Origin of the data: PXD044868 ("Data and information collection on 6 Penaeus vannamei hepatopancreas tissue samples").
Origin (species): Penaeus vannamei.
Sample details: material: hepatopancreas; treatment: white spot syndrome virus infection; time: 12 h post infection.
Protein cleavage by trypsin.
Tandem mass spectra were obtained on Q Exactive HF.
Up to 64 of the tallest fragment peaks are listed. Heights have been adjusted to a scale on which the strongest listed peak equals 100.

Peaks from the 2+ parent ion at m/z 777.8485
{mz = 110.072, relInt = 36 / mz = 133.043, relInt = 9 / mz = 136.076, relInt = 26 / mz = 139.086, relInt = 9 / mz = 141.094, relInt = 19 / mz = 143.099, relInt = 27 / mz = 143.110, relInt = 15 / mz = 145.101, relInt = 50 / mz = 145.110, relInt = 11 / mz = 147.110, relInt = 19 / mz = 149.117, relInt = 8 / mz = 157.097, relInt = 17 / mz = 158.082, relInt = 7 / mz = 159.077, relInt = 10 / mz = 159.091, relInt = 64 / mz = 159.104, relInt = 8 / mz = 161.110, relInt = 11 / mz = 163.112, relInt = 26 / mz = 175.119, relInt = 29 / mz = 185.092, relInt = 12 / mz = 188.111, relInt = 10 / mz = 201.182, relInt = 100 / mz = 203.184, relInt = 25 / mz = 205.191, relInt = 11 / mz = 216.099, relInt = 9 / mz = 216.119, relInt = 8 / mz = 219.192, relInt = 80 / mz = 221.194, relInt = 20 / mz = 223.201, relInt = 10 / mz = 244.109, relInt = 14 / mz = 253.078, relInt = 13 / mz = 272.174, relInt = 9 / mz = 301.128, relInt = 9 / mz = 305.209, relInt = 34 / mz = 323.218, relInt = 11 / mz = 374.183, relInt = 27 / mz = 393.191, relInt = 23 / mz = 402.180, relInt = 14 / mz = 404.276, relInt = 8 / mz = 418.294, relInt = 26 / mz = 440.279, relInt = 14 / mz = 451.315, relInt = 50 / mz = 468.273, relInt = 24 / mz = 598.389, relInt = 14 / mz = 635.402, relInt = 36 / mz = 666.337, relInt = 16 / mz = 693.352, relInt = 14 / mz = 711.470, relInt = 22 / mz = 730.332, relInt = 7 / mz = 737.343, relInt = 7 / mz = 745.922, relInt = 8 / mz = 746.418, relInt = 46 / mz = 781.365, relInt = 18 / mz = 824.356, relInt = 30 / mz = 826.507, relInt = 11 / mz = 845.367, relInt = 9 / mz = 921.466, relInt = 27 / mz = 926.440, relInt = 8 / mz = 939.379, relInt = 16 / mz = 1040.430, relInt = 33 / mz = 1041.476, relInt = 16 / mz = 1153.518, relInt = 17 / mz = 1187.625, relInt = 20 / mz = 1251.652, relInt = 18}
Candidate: TGGWLTDSGTADMSR
Conf.: almost certain
Mods: none; Elemental formula: C63H99N19O25S; Calculated mass: 1553.6780 Da; Bond coverage: 8 of 14; From protein: 5'-3' exoribonuclease (C7M84_005614, A0A423THA8); Residues: 294-308; Order not shown by the fragments: T1-G2, S8-D12, M13-S14
Ions assigned:
m/z 159.091: W immonium
m/z 1040.430: y10
m/z 824.356: y8
m/z 175.119: y1
m/z 374.183: a4
m/z 393.191: y3
m/z 1153.518: y11
m/z 939.379: y9
m/z 402.180: b4
m/z 159.077: b2
m/z 216.099: b3